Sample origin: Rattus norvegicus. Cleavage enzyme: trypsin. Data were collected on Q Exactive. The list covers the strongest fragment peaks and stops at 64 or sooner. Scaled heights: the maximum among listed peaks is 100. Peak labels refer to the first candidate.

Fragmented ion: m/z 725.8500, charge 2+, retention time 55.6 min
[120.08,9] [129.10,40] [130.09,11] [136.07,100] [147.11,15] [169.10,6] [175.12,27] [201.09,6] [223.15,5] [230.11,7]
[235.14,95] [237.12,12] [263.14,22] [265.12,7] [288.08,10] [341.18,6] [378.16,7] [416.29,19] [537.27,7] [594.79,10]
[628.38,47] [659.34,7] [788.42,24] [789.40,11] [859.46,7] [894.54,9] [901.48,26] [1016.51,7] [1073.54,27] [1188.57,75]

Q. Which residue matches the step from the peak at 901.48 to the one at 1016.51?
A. Here the gap is 115.03, a match for aspartate (D) with its residue mass of 115.03.

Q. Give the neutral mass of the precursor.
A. (m/z − 1.00728) × 2 = 1449.685 Da.

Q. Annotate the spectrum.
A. 175.12 (y1); 416.29 (y3); 628.38 (y5); 788.42 (y6); 901.48 (y7); 1016.51 (y8); 1073.54 (y9); 537.27 (y9(2+)); 1188.57 (y10); 594.79 (y10(2+)); 263.14 (b2); 378.16 (b3); 235.14 (a2); 288.08 (internal DGD); 341.18 (internal PDK); 136.07 (imm. Y)

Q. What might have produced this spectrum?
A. YVDGDLC[+57.0215]PDKIR, confident, 99%

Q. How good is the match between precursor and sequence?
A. The error is -4.7 ppm, given a calculated m/z of 725.8534.